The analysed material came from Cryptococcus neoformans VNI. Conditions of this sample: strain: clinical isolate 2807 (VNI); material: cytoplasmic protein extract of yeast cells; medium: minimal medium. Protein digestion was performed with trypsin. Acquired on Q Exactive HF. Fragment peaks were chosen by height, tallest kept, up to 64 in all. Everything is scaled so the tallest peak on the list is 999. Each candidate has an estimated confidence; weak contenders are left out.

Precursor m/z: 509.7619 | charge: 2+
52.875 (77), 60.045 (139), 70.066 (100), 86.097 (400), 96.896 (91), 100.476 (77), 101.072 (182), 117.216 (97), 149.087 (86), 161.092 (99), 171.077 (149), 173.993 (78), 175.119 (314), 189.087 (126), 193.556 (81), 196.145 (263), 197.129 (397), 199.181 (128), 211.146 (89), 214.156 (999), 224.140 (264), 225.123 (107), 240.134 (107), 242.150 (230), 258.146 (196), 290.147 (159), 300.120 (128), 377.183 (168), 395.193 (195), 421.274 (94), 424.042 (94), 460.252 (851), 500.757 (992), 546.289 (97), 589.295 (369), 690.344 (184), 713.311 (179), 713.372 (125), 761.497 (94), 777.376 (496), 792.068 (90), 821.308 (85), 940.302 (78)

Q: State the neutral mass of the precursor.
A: The neutral mass is 1017.509 Da, from (m/z − 1.00728) × 2.

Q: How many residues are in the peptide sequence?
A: The peptide is 9 residues long.

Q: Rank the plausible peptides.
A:
#1 QISTEGLDR, probability 99%

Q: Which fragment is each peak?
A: a2 = 214.156, parent-H2O++ = 500.757, y4 = 460.252, y7 = 777.376, imm. L/I = 86.097, y5 = 589.295, y1 = 175.119, b2-H2O = 224.140, b2 = 242.150, y6 = 690.344, a1 = 101.072, y2 = 290.147, int. ST-H2O = 171.077, imm. S = 60.045, int. ST = 189.087, b2-NH3 = 225.123, int. ST-CO = 161.092

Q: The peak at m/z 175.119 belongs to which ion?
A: m/z: 175.119 | Ion: y1 | Description: the last residue (R), charge 1+

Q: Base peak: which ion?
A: The annotation at m/z 214.156 is a2, which stands for the first 2 residues (QI), charge 1+, minus CO.